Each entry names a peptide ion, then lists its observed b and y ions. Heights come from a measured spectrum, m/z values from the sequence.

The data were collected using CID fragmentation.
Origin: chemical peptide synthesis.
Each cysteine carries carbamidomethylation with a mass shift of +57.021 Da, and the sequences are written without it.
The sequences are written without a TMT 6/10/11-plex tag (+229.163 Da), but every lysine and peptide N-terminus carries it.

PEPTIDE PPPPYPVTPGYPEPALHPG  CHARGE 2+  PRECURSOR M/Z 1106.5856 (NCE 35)
424.276: 10 = b2,
591.325: 110 = y6,
781.445: 150 = b5,
817.420: 110 = y8,
878.497: 10 = b6,
894.951: 10 = y17^2+,
943.478: 50 = y18^2+,
977.566: 170 = b7,
980.484: 80 = y9,
1020.543: 1000 = b17^2+,
1037.505: 30 = y10,
1069.070: 40 = b18^2+,
1078.613: 410 = b8,
1134.558: 140 = y11,
1232.688: 90 = b10,
1235.605: 40 = y12,
1395.751: 460 = b11,
1431.727: 80 = y14,
1594.790: 10 = y15,
1621.846: 240 = b13,
1691.843: 20 = y16,
1788.896: 50 = y17,
1789.936: 70 = b15,
1885.948: 120 = y18,
1903.020: 190 = b16

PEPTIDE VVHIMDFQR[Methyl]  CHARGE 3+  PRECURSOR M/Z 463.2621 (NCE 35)
189.135: 40 = y1,
283.187: 830 = b3^2+,
317.193: 20 = y2,
329.239: 40 = b1,
339.729: 470 = b4^2+,
355.668: 10 = y5^2+,
405.249: 70 = b5^2+,
412.210: 120 = y6^2+,
428.307: 370 = b2,
480.740: 10 = y7^2+,
536.297: 30 = b7^2+,
565.366: 1000 = b3,
579.289: 570 = y4,
600.326: 20 = b8^2+,
678.450: 40 = b4,
710.329: 950 = y5,
823.413: 180 = y6

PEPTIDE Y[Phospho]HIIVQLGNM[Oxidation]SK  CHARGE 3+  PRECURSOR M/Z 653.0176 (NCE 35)
305.675: 30 = y3^2+,
362.697: 100 = y4^2+,
376.276: 220 = y1,
391.207: 30 = y5^2+,
418.717: 290 = b4^2+,
447.749: 270 = y6^2+,
463.308: 360 = y2,
468.251: 380 = b5^2+,
473.200: 30 = b1,
511.779: 150 = y7^2+,
532.281: 1000 = b6^2+,
561.313: 140 = y8^2+,
588.823: 500 = b7^2+,
610.343: 250 = y3,
617.855: 430 = y9^2+,
674.397: 270 = y10^2+,
723.343: 130 = b3,
724.386: 230 = y4,
742.926: 20 = y11^2+,
747.872: 250 = b10^2+,
781.408: 690 = y5,
791.389: 70 = b11^2+,
836.427: 370 = b4,
894.492: 260 = y6,
935.495: 290 = b5,
1022.550: 60 = y7,
1063.554: 140 = b6,
1121.619: 30 = y8,
1176.638: 30 = b7,
1233.659: 30 = b8,
1234.703: 20 = y9

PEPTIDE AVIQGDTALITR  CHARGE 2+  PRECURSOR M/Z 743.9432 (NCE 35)
276.167: 30 = y2,
301.207: 350 = b1,
389.251: 40 = y3,
395.227: 10 = y7^2+,
400.276: 480 = b2,
487.767: 10 = y9^2+,
502.335: 40 = y4,
513.360: 360 = b3,
544.309: 20 = y10^2+,
573.372: 50 = y5,
641.418: 270 = b4,
674.420: 1000 = y6,
698.440: 100 = b5,
789.446: 50 = y7,
813.467: 780 = b6,
846.468: 310 = y8,
914.514: 60 = b7,
974.527: 280 = y9,
985.552: 180 = b8,
1087.611: 420 = y10,
1098.636: 200 = b9,
1186.679: 220 = y11,
1211.720: 90 = b10,
1312.767: 130 = b11

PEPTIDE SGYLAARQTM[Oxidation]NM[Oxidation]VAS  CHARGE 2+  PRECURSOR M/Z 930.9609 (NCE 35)
317.202: 20 = b1,
374.224: 10 = b2,
474.777: 10 = b7^2+,
537.287: 70 = b3,
589.330: 30 = b9^2+,
650.371: 90 = b4,
662.821: 20 = y12^2+,
684.269: 40 = y6,
719.869: 110 = b11^2+,
721.408: 110 = b5,
744.353: 30 = y13^2+,
792.445: 70 = b6,
793.387: 280 = b12^2+,
842.921: 630 = b13^2+,
878.440: 1000 = b14^2+,
913.375: 200 = y8,
948.546: 50 = b7,
1069.476: 30 = y9,
1076.605: 60 = b8,
1140.514: 30 = y10,
1177.653: 50 = b9,
1211.551: 50 = y11,
1324.688: 70 = b10,
1544.720: 20 = y14

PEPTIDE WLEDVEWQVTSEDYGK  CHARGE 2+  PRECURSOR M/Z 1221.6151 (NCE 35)
376.276: 60 = y1,
416.250: 100 = b1,
433.297: 90 = y2,
529.334: 100 = b2,
596.361: 590 = y3,
628.322: 20 = y9^2+,
658.376: 230 = b3,
711.387: 170 = y4,
773.403: 1000 = b4,
835.417: 20 = y12^2+,
840.430: 120 = y5,
872.472: 330 = b5,
927.462: 290 = y6,
1001.514: 720 = b6,
1028.510: 600 = y7,
1127.578: 450 = y8,
1187.593: 330 = b7,
1255.637: 280 = y9,
1315.652: 460 = b8,
1414.720: 350 = b9,
1441.716: 570 = y10,
1515.768: 120 = b10,
1570.759: 340 = y11,
1602.800: 30 = b11,
1669.827: 840 = y12,
1731.843: 90 = b12,
1784.854: 170 = y13,
1846.870: 460 = b13,
1913.897: 130 = y14

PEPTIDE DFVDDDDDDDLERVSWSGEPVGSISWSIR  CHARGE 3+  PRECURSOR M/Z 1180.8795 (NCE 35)
345.197: 50 = b1,
492.266: 83 = b2,
591.334: 67 = b3,
648.346: 33 = y5,
706.361: 333 = b4,
761.430: 17 = y6,
780.894: 17 = y14^2+,
821.388: 250 = b5,
824.410: 17 = y15^2+,
848.462: 17 = y7,
897.879: 100 = b13^2+,
905.484: 83 = y8,
936.415: 217 = b6,
947.413: 33 = b14^2+,
951.995: 317 = y17^2+,
990.929: 50 = b15^2+,
1004.552: 33 = y9,
1016.516: 33 = y18^2+,
1051.442: 250 = b7,
1073.058: 1000 = y19^2+,
1083.969: 67 = b16^2+,
1101.605: 333 = y10,
1127.485: 100 = b17^2+,
1130.572: 750 = y20^2+,
1155.995: 67 = b18^2+,
1166.469: 217 = b8,
1188.085: 150 = y21^2+,
1220.517: 300 = b19^2+,
1230.648: 33 = y11,
1245.598: 450 = y22^2+,
1269.043: 33 = b20^2+,
1281.496: 200 = b9,
1287.669: 83 = y12,
1303.112: 367 = y23^2+,
1318.577: 83 = b21^2+,
1360.625: 367 = y24^2+,
1374.701: 83 = y13,
1390.604: 33 = b23^2+,
1396.523: 267 = b10,
1418.139: 350 = y25^2+,
1447.146: 33 = b24^2+,
1475.652: 83 = y26^2+,
1490.662: 33 = b25^2+,
1509.607: 67 = b11,
1560.781: 50 = y14,
1583.702: 33 = b26^2+,
1598.721: 150 = y28^2+,
1627.218: 17 = b27^2+,
1638.649: 67 = b12,
1647.812: 83 = y15,
1683.760: 33 = b28^2+,
1746.881: 33 = y16

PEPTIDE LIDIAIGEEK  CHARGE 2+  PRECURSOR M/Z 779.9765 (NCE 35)
343.254: 180 = b1,
376.276: 130 = y1,
456.338: 140 = b2,
505.318: 170 = y2,
571.365: 1000 = b3,
634.361: 70 = y3,
684.449: 270 = b4,
691.382: 540 = y4,
755.486: 410 = b5,
804.466: 250 = y5,
868.570: 290 = b6,
875.504: 380 = y6,
925.592: 60 = b7,
988.588: 680 = y7,
1054.635: 120 = b8,
1103.615: 260 = y8,
1183.677: 90 = b9,
1216.699: 190 = y9

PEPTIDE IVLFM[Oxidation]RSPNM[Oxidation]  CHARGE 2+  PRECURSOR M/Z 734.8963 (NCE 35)
343.254: 1000 = b1,
442.323: 500 = b2,
555.407: 500 = b3,
620.282: 500 = y5,
652.373: 500 = b9^2+,
1126.538: 500 = y9

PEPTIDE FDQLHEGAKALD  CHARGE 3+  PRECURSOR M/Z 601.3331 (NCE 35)
377.239: 57 = b1,
435.737: 771 = b5^2+,
466.766: 57 = y7^2+,
492.266: 429 = b2,
500.258: 1000 = b6^2+,
528.769: 286 = b7^2+,
535.296: 457 = y8^2+,
564.288: 286 = b8^2+,
591.838: 57 = y9^2+,
620.324: 314 = b3,
655.867: 114 = y10^2+,
675.424: 229 = y4,
713.380: 114 = y11^2+,
733.408: 943 = b4,
742.917: 29 = b9^2+,
746.461: 143 = y5,
803.482: 857 = y6,
870.467: 143 = b5,
932.525: 486 = y7,
1069.584: 57 = y8

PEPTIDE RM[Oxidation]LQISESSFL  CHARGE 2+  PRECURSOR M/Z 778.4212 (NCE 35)
552.308: 286 = b7^2+,
595.824: 286 = b8^2+,
639.340: 428 = b9^2+,
669.309: 571 = y6,
712.874: 1000 = b10^2+,
887.533: 143 = b5

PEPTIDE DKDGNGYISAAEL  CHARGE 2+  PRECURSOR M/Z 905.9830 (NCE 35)
345.197: 50 = b1,
490.251: 10 = y5,
523.288: 60 = b6^2+,
603.335: 20 = y6,
604.819: 390 = b7^2+,
661.361: 380 = b8^2+,
702.455: 30 = b2,
704.877: 270 = b9^2+,
733.888: 10 = y12^2+,
740.396: 460 = b10^2+,
766.398: 30 = y7,
775.914: 520 = b11^2+,
817.482: 410 = b3,
823.420: 20 = y8,
840.436: 1000 = b12^2+,
874.503: 110 = b4,
988.546: 30 = b5,
994.484: 40 = y10,
1045.568: 20 = b6,
1208.631: 80 = b7,
1321.715: 90 = b8,
1408.747: 20 = b9,
1466.769: 50 = y12,
1550.822: 10 = b11

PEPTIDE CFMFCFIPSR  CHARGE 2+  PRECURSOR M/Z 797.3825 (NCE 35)
262.151: 16 = y2,
310.182: 16 = y5^2+,
359.204: 333 = y3,
390.201: 365 = b1,
463.731: 32 = y7^2+,
472.288: 127 = y4,
529.252: 48 = y8^2+,
537.269: 270 = b2,
602.786: 48 = y9^2+,
619.356: 206 = y5,
668.310: 492 = b3,
779.387: 778 = y6,
815.378: 238 = b4,
926.455: 444 = y7,
975.409: 365 = b5,
1057.496: 476 = y8,
1122.477: 873 = b6,
1204.564: 587 = y9,
1235.561: 1000 = b7,
1332.614: 63 = b8,
1419.646: 143 = b9

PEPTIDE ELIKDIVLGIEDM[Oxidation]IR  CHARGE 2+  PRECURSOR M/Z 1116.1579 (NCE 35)
849.413: 167 = y7,
899.042: 167 = b12^2+,
937.055: 333 = y14^2+,
942.639: 167 = b4,
1057.666: 1000 = b5,
1170.750: 167 = b6,
1174.650: 500 = y10,
1269.818: 333 = b7,
1382.902: 333 = b8,
1682.050: 167 = b11,
1797.077: 667 = b12